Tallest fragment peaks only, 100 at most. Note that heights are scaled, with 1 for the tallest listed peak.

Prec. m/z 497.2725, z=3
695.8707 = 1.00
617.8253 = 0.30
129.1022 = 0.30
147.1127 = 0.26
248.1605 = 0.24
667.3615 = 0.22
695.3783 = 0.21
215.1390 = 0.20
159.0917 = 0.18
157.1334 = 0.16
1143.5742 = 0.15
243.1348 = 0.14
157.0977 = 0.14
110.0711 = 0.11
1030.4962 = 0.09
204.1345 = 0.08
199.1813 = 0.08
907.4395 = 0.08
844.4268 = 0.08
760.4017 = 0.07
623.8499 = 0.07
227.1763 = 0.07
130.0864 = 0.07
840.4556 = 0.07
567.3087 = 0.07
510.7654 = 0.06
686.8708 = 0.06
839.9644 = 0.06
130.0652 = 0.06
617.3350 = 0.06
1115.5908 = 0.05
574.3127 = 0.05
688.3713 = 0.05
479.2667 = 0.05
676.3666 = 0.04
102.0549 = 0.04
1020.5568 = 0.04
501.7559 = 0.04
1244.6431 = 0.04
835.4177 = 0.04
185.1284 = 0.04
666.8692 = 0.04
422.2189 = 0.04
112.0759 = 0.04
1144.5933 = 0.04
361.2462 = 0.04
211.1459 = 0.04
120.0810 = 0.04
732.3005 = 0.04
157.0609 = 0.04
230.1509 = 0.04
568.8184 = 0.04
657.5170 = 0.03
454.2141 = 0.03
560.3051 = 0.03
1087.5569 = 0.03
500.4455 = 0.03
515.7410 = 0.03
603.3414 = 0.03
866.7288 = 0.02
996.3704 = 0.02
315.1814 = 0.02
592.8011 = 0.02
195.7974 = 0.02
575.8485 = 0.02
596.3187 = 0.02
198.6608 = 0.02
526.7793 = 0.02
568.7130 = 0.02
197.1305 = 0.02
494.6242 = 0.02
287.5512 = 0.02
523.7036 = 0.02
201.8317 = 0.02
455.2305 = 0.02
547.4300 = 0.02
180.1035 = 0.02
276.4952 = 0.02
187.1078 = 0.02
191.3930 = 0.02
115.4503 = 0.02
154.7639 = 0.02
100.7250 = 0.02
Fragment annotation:
mz,ion
147.1127,y1 +K
248.1605,y2 +T
361.2462,y3 +L
676.3666,y5 +EW
574.3127,y9²⁺
617.8253,y10²⁺ +S
667.3615,y11²⁺ +V
695.8707,y12²⁺ +G
157.0977,b2 +VG
130.0864,y1-NH3
230.1509,y2-H2O
686.8708,y12-H2O²⁺
129.1022,a2
187.1078,int(VS)
197.1305,int(LT-H2O)
215.1390,int(LT)
102.0549,Imm-E
159.0917,Imm-W
Possible identities:
* VGVSSRIN(+0.98)EWLTK	0.99
Modified residues: deamidation on N8
Elemental formula: C66H108N18O21
Calculated monoisotopic mass: 1488.7936 Da
Error: +1.4 ppm
Share of listed intensity explained: 51%
Bond coverage: 8 of 12
Measured neutral mass: 1488.796 Da
Order taken from the database: S5-N8, E9-W10

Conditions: The origin of the sample is Homo sapiens. Proteolysis: trypsin. The technique used to fragment the peptides was HCD.